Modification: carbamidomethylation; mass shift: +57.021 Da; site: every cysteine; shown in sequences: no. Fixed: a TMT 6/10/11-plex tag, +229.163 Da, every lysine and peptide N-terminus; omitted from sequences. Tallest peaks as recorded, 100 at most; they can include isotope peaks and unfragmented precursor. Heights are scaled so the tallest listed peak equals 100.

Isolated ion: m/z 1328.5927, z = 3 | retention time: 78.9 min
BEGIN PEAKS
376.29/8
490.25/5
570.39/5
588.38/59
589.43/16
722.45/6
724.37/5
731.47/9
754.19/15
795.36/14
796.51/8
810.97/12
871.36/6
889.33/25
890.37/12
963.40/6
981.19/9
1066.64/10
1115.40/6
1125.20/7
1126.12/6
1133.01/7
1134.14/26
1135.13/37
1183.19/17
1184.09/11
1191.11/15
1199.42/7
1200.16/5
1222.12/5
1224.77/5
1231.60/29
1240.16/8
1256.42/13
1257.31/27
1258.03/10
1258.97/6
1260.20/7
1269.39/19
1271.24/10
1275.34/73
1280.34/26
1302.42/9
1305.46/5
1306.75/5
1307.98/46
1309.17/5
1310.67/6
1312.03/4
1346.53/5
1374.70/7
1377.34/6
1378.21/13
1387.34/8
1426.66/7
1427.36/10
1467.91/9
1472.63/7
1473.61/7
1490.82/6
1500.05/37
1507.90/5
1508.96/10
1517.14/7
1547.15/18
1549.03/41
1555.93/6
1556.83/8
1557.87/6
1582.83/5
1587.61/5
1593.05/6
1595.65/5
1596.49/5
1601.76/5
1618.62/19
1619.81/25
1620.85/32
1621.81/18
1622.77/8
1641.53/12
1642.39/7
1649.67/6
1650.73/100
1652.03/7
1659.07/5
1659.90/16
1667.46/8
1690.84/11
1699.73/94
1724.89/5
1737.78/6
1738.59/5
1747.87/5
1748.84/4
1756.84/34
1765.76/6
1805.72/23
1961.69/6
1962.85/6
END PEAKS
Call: M[Oxidation]LPHAPGVQMQAIPEDAVHEDS[Phospho]GDEDGEDPDK
Estimated probability: 0.98
Mods: oxidation on M1 and phosphorylation on S22
Molecular formula: C158[13C]8H258N41[15N]2O64PS2
Theoretical neutral mass: 3982.7644 Da
Error: -2.0 ppm
Matched intensity: 33%
Cleavages seen: 15 of 31
Protein match: Histone deacetylase 2 (HDAC2, Q92769)
Location: 373-404
Order not shown by the fragments: M1-L2, P3-H4, P6-Q11, P14-D16, A17-E20, G23-E25, G27-E28, P30-D31
Annotated peaks: 376.29 y1, 588.38 y3, 889.33 y6, 1305.46 y10, 1472.63 y11, 1587.61 y12, 1183.19 y19²⁺, 1275.34 y21²⁺, 490.25 b2, 724.37 b4, 795.36 b5, 754.19 b12²⁺, 1619.81 b13, 981.19 b16²⁺, 1199.42 b20²⁺, 1256.42 b21²⁺, 1490.82 b25²⁺, 1641.53 b28²⁺, 871.36 y6-H2O, 1115.40 y8-H2O, 1231.60 y9-NH3, 1374.70 y11-H3PO4, 1618.62 y13-H3PO4, 963.40 y16-H3PO4²⁺, 1601.76 b13-H2O, 1377.34 b24-H3PO4²⁺, 1649.67 b29-H3PO4²⁺, 1134.14 y19-H3PO4²⁺ or y18²⁺, 589.43 y3 13C, 796.51 b5 13C, 890.37 y6 13C, 1473.61 y11 13C

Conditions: The material is from Homo sapiens. Nuclear/cytosolic fractionation; LysC/trypsin digestion, TMT labelling and pooling, Fe-NTA phosphopeptide enrichment, high-pH reversed-phase fractionation (6 fractions); nanoLC on Accucore150 C18, Orbitrap Fusion Lumos, SPS-MS3 TMT. Experimental condition: strain: HEK293T; material: cells; extract: phosphopeptide enrichment (Fe-NTA); fraction: 4. Digestion: trypsin. Spectra from Orbitrap Fusion Lumos, fragmentation method CID. Fragment tolerance: 0.5 m/z.